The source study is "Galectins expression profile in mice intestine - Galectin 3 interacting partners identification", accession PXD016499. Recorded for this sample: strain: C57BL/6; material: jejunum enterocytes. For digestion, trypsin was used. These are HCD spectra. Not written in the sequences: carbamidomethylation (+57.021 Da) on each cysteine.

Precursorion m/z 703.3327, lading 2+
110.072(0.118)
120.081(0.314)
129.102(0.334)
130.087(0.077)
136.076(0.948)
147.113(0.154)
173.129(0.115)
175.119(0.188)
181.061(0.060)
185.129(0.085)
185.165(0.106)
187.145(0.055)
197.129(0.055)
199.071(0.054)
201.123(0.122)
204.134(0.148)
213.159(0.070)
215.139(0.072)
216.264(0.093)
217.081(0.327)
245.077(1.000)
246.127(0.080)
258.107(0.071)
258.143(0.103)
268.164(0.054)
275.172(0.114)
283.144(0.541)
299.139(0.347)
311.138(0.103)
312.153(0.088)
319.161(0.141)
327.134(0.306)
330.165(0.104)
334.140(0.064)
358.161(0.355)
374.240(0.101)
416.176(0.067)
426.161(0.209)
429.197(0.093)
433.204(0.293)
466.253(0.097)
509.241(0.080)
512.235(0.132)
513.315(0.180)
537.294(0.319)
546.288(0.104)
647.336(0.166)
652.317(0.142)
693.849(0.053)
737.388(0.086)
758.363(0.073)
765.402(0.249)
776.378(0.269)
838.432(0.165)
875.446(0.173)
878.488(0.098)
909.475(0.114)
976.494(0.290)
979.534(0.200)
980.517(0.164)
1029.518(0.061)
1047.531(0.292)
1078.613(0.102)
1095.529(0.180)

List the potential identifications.
YFDAATAEYVQK
Certainty: near certain

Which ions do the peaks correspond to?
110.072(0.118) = n/a
120.081(0.314) = imm F
129.102(0.334) = y(1)-H2O
130.087(0.077) = y(1)-NH3
136.076(0.948) = imm Y
147.113(0.154) = y(1)
173.129(0.115) = n/a
175.119(0.188) = n/a
181.061(0.060) = n/a
185.129(0.085) = n/a
185.165(0.106) = n/a
187.145(0.055) = n/a
197.129(0.055) = n/a
199.071(0.054) = n/a
201.123(0.122) = n/a
204.134(0.148) = n/a
213.159(0.070) = n/a
215.139(0.072) = n/a
216.264(0.093) = n/a
217.081(0.327) = n/a
245.077(1.000) = n/a
246.127(0.080) = n/a
258.107(0.071) = int. DAA
258.143(0.103) = y(2)-NH3
268.164(0.054) = n/a
275.172(0.114) = y(2)
283.144(0.541) = a(2)
299.139(0.347) = n/a
311.138(0.103) = b(2)
312.153(0.088) = n/a
319.161(0.141) = n/a
327.134(0.306) = n/a
330.165(0.104) = n/a
334.140(0.064) = int. FDA
358.161(0.355) = n/a
374.240(0.101) = y(3)
416.176(0.067) = n/a
426.161(0.209) = b(3)
429.197(0.093) = n/a
433.204(0.293) = n/a
466.253(0.097) = n/a
509.241(0.080) = n/a
512.235(0.132) = n/a
513.315(0.180) = n/a
537.294(0.319) = y(4)
546.288(0.104) = n/a
647.336(0.166) = n/a
652.317(0.142) = n/a
693.849(0.053) = n/a
737.388(0.086) = y(6)
758.363(0.073) = n/a
765.402(0.249) = n/a
776.378(0.269) = n/a
838.432(0.165) = y(7)
875.446(0.173) = n/a
878.488(0.098) = n/a
909.475(0.114) = y(8)
976.494(0.290) = n/a
979.534(0.200) = n/a
980.517(0.164) = y(9)
1029.518(0.061) = n/a
1047.531(0.292) = n/a
1078.613(0.102) = n/a
1095.529(0.180) = y(10)

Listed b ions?
b2 and b3.

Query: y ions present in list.
y1, y2, y3, y4, y6, y7, y8, y9 and y10.

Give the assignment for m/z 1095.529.
Peak m/z 1095.529 -> y(10): the last 10 residues (DAATAEYVQK), charge 1+.